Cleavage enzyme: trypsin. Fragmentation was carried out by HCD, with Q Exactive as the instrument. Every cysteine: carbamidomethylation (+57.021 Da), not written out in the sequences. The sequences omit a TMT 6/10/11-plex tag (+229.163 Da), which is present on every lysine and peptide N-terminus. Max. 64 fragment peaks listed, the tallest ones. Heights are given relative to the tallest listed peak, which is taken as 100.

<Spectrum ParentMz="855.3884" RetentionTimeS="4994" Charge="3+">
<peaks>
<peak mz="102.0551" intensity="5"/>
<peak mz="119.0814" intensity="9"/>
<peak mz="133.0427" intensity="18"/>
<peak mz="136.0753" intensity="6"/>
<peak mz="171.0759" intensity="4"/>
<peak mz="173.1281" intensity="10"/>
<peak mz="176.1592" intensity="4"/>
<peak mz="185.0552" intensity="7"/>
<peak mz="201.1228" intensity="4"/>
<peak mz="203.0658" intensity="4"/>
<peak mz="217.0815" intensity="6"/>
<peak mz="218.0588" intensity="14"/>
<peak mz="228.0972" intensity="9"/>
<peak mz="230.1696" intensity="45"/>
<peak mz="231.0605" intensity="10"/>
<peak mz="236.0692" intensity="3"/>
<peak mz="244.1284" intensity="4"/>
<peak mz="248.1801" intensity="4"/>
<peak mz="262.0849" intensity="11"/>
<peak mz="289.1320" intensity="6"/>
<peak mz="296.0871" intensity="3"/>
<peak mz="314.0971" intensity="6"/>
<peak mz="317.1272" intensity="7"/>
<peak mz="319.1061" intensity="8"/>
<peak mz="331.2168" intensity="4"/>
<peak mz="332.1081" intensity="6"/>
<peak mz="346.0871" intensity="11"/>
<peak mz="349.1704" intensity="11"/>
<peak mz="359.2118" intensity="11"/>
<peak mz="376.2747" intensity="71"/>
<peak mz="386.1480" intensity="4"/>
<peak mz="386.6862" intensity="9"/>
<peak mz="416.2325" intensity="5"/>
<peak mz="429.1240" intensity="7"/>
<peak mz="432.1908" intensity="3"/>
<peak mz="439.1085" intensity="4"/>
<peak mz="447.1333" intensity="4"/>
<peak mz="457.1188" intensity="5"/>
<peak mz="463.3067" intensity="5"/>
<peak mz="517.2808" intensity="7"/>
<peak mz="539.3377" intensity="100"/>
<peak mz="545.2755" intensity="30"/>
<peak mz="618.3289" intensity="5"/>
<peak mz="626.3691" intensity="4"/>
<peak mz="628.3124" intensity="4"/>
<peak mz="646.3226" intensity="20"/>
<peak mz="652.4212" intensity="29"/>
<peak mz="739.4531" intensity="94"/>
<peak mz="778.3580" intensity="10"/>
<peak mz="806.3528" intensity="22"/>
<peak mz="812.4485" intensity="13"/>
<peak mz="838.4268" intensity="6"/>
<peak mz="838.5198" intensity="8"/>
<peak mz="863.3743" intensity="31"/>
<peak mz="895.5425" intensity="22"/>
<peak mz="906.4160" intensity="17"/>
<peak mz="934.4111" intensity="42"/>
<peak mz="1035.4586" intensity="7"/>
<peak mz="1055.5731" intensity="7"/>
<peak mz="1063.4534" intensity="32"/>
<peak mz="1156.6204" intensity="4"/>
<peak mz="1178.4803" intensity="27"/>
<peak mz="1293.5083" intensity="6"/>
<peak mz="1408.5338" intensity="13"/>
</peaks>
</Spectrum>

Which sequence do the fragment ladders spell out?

Neutral precursor mass: 2563.143 Da, from m/z 855.3884 at charge 3+.

Here is the y series, read from the C-terminus and starting from water plus a proton (19.018):
y1 376.2747: +357.2569 = K(+229.16)
y2 539.3377: +163.0630 = Y
y3 652.4212: +113.0835 = L/I
y4 739.4531: +87.0319 = S
y5 838.5198: +99.0667 = V
y6 895.5425: +57.0227 = G
y7 1055.5731: +160.0306 = C(+57.02)
y8 1156.6204: +101.0473 = T
Last y ion to MH+: 1407.53 = a gap of unknown composition

Series: b; read from: N-terminus; start: a proton (1.007):
b1 359.2118: +358.2045 = E with the terminal +229.16
b2 416.2325: +57.0207 = G
b3 545.2755: +129.0430 = E
b4 646.3226: +101.0471 = T
b5 806.3528: +160.0302 = C(+57.02)
b6 863.3743: +57.0215 = G
b7 934.4111: +71.0368 = A
b8 1063.4534: +129.0423 = E
b9 1178.4803: +115.0269 = D
b10 1293.5083: +115.0280 = a gap consistent with D
b11 1408.5338: +115.0255 = D

Reading, N- to C-terminus: EGETCGAED<115.0280>DTCGVSLYK (unresolved stretches are given as masses). I and L are not distinguished.

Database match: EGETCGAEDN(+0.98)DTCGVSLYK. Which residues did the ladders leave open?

- N(+0.98): calculated 115.027, observed 115.0280
Peptide mass: 2563.146 Da (calculated).

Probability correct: 98%
Interpreted peaks: 539.3377 -> y2, 739.4531 -> y4, 376.2747 -> y1, 230.1696 -> tag ion, 934.4111 -> b7, 1063.4534 -> b8, 863.3743 -> b6, 545.2755 -> b3, 652.4212 -> y3, 1178.4803 -> b9, 895.5425 -> y6, 806.3528 -> b5, 646.3226 -> b4, 133.0427 -> Imm-C(cam), 906.4160 -> a7, 218.0588 -> int CG, 1408.5338 -> b11, 346.0871 -> int DN(+0.98)D, 359.2118 -> b1, 262.0849 -> int TC, 778.3580 -> a5, 231.0605 -> int DN(+0.98), 173.1281 -> int SL-CO, 319.1061 -> int TCG, 838.5198 -> y5, 1055.5731 -> y7, 317.1272 -> int CGV, 1035.4586 -> a8, 517.2808 -> a3, 217.0815 -> int DT, 1293.5083 -> b10, 332.1081 -> int N(+0.98)DT, 314.0971 -> int N(+0.98)DT-H2O, 136.0753 -> Imm-Y, 416.2325 -> b2, 102.0551 -> Imm-E, 618.3289 -> a4, 447.1333 -> int DN(+0.98)DT, 1156.6204 -> y8, 203.0658 -> int DN(+0.98)-CO, 244.1284 -> int GVS, 331.2168 -> a1, 628.3124 -> b4-H2O, 201.1228 -> int SL